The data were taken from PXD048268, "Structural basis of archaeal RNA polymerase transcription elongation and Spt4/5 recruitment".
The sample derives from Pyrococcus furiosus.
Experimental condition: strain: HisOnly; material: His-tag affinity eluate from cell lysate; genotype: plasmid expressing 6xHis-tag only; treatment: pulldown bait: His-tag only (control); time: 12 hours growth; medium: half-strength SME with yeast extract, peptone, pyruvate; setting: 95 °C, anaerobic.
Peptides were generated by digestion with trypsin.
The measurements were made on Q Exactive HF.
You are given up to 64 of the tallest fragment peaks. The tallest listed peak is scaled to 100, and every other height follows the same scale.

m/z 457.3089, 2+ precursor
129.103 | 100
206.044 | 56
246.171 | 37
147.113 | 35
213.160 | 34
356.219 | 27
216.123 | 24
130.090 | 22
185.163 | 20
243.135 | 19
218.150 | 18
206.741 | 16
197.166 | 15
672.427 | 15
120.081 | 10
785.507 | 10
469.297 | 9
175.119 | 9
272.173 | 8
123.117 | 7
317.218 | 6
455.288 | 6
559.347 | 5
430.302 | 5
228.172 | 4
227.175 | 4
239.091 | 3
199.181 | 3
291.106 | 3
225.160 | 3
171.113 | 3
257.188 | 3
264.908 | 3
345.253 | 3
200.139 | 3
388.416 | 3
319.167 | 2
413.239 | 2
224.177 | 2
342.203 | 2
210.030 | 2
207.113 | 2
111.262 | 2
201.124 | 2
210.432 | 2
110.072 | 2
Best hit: KLLELVAK
Est. probability: 0.99
Modifications: none; Formula: C43H80N10O11; Calculated mass: 912.6008 Da; Backbone bonds with an ion: 7 of 7; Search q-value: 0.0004; Precursor neutral mass: 912.603 Da; Order not shown by the fragments: none
What each peak is:
- 129.103: y1-H2O
- 147.113: y1
- 200.139: y2-H2O
- 201.124: y2-NH3
- 218.150: y2
- 224.177: b2-H2O
- 225.160: b2-NH3
- 317.218: y3
- 430.302: y4
- 559.347: y5
- 672.427: y6
- 785.507: y7